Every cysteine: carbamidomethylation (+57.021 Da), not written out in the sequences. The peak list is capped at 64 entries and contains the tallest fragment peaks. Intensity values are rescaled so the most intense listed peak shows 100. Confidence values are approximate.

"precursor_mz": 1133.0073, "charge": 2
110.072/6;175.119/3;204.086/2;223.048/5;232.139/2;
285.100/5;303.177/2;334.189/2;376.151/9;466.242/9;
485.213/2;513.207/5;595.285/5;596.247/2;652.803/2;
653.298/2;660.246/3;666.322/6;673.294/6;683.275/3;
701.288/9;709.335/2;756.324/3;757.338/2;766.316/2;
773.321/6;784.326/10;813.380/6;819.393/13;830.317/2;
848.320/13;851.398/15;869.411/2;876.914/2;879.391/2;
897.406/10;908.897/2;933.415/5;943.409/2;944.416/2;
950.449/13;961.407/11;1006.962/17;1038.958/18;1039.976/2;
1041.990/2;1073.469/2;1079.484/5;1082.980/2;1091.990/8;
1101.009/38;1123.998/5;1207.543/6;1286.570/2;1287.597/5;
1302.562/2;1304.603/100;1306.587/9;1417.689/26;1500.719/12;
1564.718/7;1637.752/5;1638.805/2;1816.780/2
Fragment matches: y12+ = 1304.603; precursor-CH4SO++ = 1101.009; y13+ = 1417.689; y18++ = 1038.958; y18-CH4SO++ = 1006.962; y15++ = 851.398; y8+ = 950.449; y15-CH4SO++ = 819.393; b7+ = 848.320; y14-CH4SO+ = 1500.719; b8+ = 961.407; b7-CH4SO+ = 784.326; b8-CH4SO+ = 897.406; b6+ = 701.288; y4+ = 466.242; internal-PYD = 376.151; y14+ = 1564.718; a6+ = 673.294; y7+ = 813.380; imm. H = 110.072; y11+ = 1207.543; y6+ = 666.322; y9+ = 1079.484; y8-NH3+ = 933.415; precursor-H2O++ = 1123.998; y12-NH3+ = 1287.597; internal-HM(ox) = 285.100; internal-PYDH = 513.207; y5+ = 595.285; b6-H2O+ = 683.275; internal-PYDHM(ox) = 660.246; y1+ = 175.119; y2+ = 232.139; y12++ iso1 = 653.298; b7-H2O+ = 830.317; y3+ = 303.177; internal-AEHF = 485.213; y13++ = 709.335; y12-H2O+ = 1286.570; y12++ = 652.803; b8-H2O+ iso1 = 944.416; b8-H2O+ = 943.409; y19-H2O++ = 1073.469; y16++ = 908.897; y16+ = 1816.780
Likeliest peptide: TSPYDHM(ox)LPGAEHFAEYAGR, very high
PTMs: oxidation on M7; Matched intensity: 87%; Backbone bonds with an ion: 16 of 19; Protein match: 3-mercaptopyruvate sulfurtransferase (MPST, P25325); Taxon: Homo sapiens; Measured neutral mass: 2264.000 Da

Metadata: Source species: Homo sapiens. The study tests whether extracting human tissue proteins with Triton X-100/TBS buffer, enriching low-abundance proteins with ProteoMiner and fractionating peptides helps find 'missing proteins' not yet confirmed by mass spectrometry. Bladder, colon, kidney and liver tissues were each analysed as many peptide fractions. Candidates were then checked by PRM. Experimental condition: material: liver tissue; method: LC-MS/MS, Q Exactive HF. The digestion used trypsin. Fragmentation type: HCD.